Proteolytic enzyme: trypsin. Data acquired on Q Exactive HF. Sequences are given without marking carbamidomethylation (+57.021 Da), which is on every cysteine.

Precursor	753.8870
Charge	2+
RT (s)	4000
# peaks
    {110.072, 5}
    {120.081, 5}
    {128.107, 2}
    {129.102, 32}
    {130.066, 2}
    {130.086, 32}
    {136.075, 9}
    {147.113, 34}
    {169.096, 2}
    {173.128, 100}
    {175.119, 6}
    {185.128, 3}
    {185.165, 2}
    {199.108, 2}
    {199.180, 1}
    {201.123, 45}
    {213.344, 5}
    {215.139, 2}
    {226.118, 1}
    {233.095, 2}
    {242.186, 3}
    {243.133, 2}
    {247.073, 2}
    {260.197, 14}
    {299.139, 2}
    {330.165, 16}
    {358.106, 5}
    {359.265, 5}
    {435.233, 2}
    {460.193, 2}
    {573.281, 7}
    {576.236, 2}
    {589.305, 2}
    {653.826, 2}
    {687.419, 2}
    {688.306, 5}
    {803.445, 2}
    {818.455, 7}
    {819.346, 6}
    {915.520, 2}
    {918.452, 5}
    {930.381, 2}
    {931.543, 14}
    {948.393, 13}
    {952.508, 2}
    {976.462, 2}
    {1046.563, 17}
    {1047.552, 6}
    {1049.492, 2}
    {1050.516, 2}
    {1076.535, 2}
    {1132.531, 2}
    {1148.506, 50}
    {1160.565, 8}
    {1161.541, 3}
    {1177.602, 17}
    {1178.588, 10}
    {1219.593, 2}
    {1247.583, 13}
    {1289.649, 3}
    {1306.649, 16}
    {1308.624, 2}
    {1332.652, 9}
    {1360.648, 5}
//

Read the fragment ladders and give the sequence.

The uncharged mass of the precursor at m/z 753.8870 (2+) is 1505.759 Da.

y series, read from the C-terminus, beginning at water plus a proton (19.018):
y1 147.113: +128.095 = K
y2 260.197: +113.084 = L/I
y3 359.265: +99.068 = V
y? 687.419: +328.154 = a gap (residues unknown)
y? 818.455: +131.036 = M
y? 931.543: +113.088 = L/I
y? 1046.563: +115.020 = D
y? 1177.602: +131.039 = M
y? 1306.649: +129.047 = E
Step from the final y ion to the whole peptide (MH+): 200.12 = possibly L/I + S, or T + V (order not shown)

b-ion series, N-terminus onward, starting at 1.007 (a proton):
b2 201.123: +200.116 = possibly L/I + S, or T + V (order not shown)
b3 330.165: +129.042 = E
b5 576.236: +246.071 = possibly D + M (order not shown)
b? 976.462: +400.226 = a gap (residues unknown)
b? 1148.506: +172.044 = possibly D + G (order not shown)
b? 1247.583: +99.077 = V
b? 1360.648: +113.065 = L/I
Step from the final b ion to the whole peptide (MH+ - H2O): 128.11 = K

Across the two ladders, b 976.462 to the complement of y 687.419: 156.11 = R

Reading, N- to C-terminus: [200.116]EMDLMR[172.044]VLK (unresolved stretches are given as masses). Leu and Ile weigh the same, so both are written L.

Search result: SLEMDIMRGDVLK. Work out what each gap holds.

200.116 = SL (calculated 200.116)
172.044 = GD (calculated 172.048)
Whole peptide: calculated 1505.758 Da, measured 1505.759.

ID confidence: 99%
Ions assigned: {"129.102": "y1-H2O", "130.086": "y1-NH3", "147.113": "y1", "173.128": "a2", "201.123": "b2", "215.139": "internal LE-CO", "242.186": "y2-H2O", "243.133": "internal LE", "247.073": "internal MD", "260.197": "y2", "330.165": "b3", "359.265": "y3", "576.236": "b5", "589.305": "y10++", "653.826": "y11++", "687.419": "y6", "818.455": "y7", "931.543": "y8", "976.462": "b8", "1046.563": "y9", "1148.506": "b10", "1160.565": "y10-NH3", "1177.602": "y10", "1247.583": "b11", "1306.649": "y11", "1360.648": "b12"}